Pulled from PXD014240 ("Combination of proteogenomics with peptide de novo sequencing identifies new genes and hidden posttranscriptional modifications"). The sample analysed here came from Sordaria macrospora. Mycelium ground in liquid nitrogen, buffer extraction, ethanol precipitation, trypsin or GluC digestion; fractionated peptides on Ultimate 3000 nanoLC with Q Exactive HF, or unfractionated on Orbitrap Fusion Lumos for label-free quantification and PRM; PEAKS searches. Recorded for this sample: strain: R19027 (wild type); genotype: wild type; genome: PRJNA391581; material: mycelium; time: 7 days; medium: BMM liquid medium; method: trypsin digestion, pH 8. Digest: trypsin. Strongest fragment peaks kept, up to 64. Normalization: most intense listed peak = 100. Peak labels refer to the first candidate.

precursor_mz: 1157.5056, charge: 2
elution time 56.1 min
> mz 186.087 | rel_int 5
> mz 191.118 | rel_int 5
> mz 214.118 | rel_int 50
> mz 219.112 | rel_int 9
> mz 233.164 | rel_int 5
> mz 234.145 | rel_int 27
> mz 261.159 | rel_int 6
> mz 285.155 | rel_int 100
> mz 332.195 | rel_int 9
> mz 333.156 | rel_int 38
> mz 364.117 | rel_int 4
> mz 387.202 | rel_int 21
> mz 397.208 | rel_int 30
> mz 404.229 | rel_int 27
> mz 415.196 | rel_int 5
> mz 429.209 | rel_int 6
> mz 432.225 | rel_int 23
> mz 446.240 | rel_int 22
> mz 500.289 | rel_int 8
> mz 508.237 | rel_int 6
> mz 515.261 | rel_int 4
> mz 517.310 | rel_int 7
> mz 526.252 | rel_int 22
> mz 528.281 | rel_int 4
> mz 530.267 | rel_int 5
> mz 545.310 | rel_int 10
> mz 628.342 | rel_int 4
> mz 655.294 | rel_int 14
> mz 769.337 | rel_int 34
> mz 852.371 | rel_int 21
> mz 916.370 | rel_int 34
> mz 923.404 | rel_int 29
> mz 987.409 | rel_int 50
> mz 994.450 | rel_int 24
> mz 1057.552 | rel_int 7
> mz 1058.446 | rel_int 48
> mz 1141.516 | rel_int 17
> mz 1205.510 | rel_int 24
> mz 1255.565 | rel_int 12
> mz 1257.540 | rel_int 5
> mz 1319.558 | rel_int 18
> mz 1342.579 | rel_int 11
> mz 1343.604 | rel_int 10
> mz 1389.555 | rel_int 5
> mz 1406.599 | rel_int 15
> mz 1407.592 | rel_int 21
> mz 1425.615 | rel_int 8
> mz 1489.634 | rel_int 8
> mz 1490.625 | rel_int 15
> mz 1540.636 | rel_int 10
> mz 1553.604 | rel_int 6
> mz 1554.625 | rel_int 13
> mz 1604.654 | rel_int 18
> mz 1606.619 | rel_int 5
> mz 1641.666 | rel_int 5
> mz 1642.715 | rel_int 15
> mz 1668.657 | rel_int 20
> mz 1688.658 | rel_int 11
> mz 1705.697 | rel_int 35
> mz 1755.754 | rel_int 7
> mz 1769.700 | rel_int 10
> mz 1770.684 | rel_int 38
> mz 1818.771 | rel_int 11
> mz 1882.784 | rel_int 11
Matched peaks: 186.087: internal-NA, 191.118: internal-AF-CO, 214.118: b2+, 219.112: internal-AF, 233.164: internal-FL-CO, 234.145: y2+, 261.159: internal-FL, 285.155: b3+, 332.195: internal-AFL, 333.156: internal-NAF, 364.117: internal-TDM(ox), 397.208: y3+, 404.229: a4+, 415.196: b4-NH3+, 432.225: b4+, 446.240: internal-NAFL, 508.237: y4-H2O+, 517.310: a5+, 526.252: y4+, 528.281: b5-NH3+, 545.310: b5+, 628.342: b6-H2O+, 655.294: y5+, 769.337: y6+, 852.371: y7-CH4SO+, 916.370: y7+, 923.404: y8-CH4SO+, 987.409: y8+, 994.450: y9-CH4SO+, 1058.446: y9+, 1141.516: y10-CH4SO+, 1205.510: y10+, 1255.565: y11-CH4SO+, 1319.558: y11+, 1389.555: y12-NH3+, 1406.599: y12+, 1407.592: y12+ isotope, 1489.634: y13-CH4SO+, 1604.654: y14-CH4SO+, 1668.657: y14+, 1705.697: y15-CH4SO+, 1769.700: y15+, 1882.784: y16+
Match: VNAFLTDM(ox)SNFAAM(ox)NEEYSK, near certain
Chemical formula: C99H148N24O36S2 | Bonds covered: 16 of 19 | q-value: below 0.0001 | Taxon: Sordaria macrospora | Measured neutral mass: 2312.997 Da | Residues whose order the peaks leave open: V1-N2, D7-M8, S19-K20